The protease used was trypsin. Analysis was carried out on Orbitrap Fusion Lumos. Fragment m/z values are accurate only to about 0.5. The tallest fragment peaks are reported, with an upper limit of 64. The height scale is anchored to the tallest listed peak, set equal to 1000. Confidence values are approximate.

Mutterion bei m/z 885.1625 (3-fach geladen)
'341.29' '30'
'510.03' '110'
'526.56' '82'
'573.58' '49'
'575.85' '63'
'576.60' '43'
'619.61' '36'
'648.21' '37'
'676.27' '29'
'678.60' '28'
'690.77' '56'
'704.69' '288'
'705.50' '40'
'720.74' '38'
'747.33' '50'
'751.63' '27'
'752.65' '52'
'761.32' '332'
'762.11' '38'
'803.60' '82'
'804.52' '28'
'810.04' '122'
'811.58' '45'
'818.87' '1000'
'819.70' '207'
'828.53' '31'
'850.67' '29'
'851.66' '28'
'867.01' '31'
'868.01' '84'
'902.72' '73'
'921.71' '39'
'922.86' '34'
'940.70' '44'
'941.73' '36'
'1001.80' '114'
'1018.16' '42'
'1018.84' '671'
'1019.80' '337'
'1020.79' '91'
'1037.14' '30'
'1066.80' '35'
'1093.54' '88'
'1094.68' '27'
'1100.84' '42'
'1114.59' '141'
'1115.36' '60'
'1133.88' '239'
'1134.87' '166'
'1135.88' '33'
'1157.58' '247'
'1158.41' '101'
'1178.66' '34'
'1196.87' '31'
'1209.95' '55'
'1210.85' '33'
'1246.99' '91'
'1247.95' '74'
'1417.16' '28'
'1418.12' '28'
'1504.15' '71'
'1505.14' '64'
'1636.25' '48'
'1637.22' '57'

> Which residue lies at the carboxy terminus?
K, that is, lysine.

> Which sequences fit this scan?
- AVQKPIYNHVSGLLDPPELIQPPK (99%)

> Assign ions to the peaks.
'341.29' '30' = y3
'510.03' '110' = y9^2
'526.56' '82' = b9^2
'573.58' '49' = unknown
'575.85' '63' = unknown
'576.60' '43' = unknown
'619.61' '36' = unknown
'648.21' '37' = unknown
'676.27' '29' = unknown
'678.60' '28' = y6-NH3
'690.77' '56' = unknown
'704.69' '288' = b13^2
'705.50' '40' = unknown
'720.74' '38' = unknown
'747.33' '50' = unknown
'751.63' '27' = unknown
'752.65' '52' = unknown
'761.32' '332' = b14^2
'762.11' '38' = unknown
'803.60' '82' = unknown
'804.52' '28' = unknown
'810.04' '122' = unknown
'811.58' '45' = unknown
'818.87' '1000' = b15^2
'819.70' '207' = unknown
'828.53' '31' = unknown
'850.67' '29' = unknown
'851.66' '28' = unknown
'867.01' '31' = unknown
'868.01' '84' = unknown
'902.72' '73' = unknown
'921.71' '39' = y8
'922.86' '34' = unknown
'940.70' '44' = unknown
'941.73' '36' = unknown
'1001.80' '114' = y9-NH3
'1018.16' '42' = unknown
'1018.84' '671' = y9
'1019.80' '337' = y9 13C
'1020.79' '91' = unknown
'1037.14' '30' = unknown
'1066.80' '35' = unknown
'1093.54' '88' = b20^2
'1094.68' '27' = unknown
'1100.84' '42' = unknown
'1114.59' '141' = y20^2
'1115.36' '60' = unknown
'1133.88' '239' = y10
'1134.87' '166' = y10 13C
'1135.88' '33' = unknown
'1157.58' '247' = b21^2
'1158.41' '101' = unknown
'1178.66' '34' = y21^2
'1196.87' '31' = unknown
'1209.95' '55' = unknown
'1210.85' '33' = unknown
'1246.99' '91' = y11
'1247.95' '74' = y11 13C
'1417.16' '28' = y13
'1418.12' '28' = y13 13C
'1504.15' '71' = y14
'1505.14' '64' = y14 13C
'1636.25' '48' = b15
'1637.22' '57' = b15 13C

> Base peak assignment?
m/z 818.87: b15^2, the first 15 residues (AVQKPIYNHVSGLLD), charge 2+.